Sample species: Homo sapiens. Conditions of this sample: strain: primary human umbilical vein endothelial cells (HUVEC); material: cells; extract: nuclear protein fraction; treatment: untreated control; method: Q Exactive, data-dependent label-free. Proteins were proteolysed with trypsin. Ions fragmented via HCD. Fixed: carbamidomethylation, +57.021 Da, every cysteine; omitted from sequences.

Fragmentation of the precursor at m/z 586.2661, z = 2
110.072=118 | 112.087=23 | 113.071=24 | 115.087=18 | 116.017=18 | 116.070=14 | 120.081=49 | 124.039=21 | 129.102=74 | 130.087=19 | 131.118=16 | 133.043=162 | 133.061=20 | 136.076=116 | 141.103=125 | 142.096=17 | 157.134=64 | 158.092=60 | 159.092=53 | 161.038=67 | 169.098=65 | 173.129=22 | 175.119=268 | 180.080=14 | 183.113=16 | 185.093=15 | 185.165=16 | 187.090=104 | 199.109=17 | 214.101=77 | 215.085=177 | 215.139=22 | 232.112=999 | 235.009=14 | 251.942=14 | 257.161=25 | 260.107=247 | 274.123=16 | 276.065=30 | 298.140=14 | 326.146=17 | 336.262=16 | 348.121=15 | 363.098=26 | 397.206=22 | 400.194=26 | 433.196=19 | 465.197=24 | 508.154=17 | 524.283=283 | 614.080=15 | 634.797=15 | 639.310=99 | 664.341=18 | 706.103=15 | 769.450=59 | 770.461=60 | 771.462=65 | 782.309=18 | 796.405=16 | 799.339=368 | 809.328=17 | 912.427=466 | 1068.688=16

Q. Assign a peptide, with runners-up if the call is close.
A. CVICDSYVR
Estimated confidence: near certain

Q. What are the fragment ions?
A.
mz,ion
175.119,y1
524.283,y4
639.310,y5
799.339,y6
912.427,y7
260.107,b2
158.092,y1-NH3
257.161,y2-NH3
782.309,y6-NH3
133.043,a1
232.112,a2
274.123,int. IC
276.065,int. CD
363.098,int. CDS
465.197,int. DSYV
112.087,immonium R-NH3
136.076,immonium Y

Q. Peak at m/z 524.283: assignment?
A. That peak, m/z 524.283, is y4: the last 4 residues (SYVR), charge 1+.